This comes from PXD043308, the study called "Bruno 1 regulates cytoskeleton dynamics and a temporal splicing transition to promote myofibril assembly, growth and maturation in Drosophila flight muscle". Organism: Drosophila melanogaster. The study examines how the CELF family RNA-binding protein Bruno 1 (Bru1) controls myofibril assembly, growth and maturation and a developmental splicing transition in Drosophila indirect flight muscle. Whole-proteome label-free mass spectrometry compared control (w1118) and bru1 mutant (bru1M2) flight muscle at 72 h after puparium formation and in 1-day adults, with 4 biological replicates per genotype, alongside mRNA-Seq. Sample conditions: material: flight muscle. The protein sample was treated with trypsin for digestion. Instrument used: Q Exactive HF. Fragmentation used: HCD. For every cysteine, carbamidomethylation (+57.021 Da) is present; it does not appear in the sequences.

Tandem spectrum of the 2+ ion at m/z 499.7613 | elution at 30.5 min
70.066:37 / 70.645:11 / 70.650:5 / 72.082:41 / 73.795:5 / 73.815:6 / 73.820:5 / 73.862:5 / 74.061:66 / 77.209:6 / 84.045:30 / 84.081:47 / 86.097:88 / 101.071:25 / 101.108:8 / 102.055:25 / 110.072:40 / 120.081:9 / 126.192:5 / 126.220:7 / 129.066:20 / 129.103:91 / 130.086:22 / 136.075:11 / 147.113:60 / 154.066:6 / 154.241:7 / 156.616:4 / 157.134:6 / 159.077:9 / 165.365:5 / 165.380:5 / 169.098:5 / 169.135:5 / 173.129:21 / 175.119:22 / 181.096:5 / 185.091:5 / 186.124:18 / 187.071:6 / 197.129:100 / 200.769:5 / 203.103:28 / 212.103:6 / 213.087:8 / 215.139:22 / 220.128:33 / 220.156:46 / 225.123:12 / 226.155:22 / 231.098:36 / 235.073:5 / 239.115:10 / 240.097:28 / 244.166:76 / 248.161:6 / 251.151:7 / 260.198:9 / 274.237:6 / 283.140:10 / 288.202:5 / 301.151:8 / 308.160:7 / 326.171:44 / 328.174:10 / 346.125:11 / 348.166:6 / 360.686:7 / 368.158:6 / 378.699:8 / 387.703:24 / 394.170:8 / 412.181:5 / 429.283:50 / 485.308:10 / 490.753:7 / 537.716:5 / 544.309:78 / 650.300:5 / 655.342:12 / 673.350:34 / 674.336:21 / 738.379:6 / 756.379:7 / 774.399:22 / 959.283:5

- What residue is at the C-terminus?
  K (lysine).

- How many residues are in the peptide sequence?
  9 residues in total.

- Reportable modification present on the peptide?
  Yes. To report: cyclisation to pyroglutamate on the N-terminus.

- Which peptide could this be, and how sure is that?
  1. [-17.0265]-QITEDGKPK: 0.99

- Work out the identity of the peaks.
  immonium P = 70.066, immonium T = 74.061, a1 = 84.045, immonium K-17 = 84.081, immonium L/I = 86.097, immonium Q = 101.071, immonium K = 101.108, immonium E = 102.055, y1-18 = 129.103, y1-17 = 130.086, y1 = 147.113, internal GK = 186.124, a2 = 197.129, internal TE-28 = 203.103, internal TE-18 = 213.087, internal IT = 215.139, b2 = 225.123, y2-18 = 226.155, internal TE = 231.098, y2 = 244.166, internal DGK = 301.151, b3-18 = 308.160, b3 = 326.171, y6-18^2+ = 328.174, internal TED = 346.125, y7-18^2+ = 378.699, y7^2+ = 387.703, y4 = 429.283, precursor-18^2+ = 490.753, y5 = 544.309, y6-18 = 655.342, y6 = 673.350, y7 = 774.399

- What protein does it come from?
  Trehalose transporter 1 (Tret1, A1Z8N1), residues 372 to 380.

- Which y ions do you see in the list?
  y1, y2, y4, y5, y6 and y7.

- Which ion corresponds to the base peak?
  m/z 197.129, ion a2, the first 2 residues (QI), charge 1+, minus CO.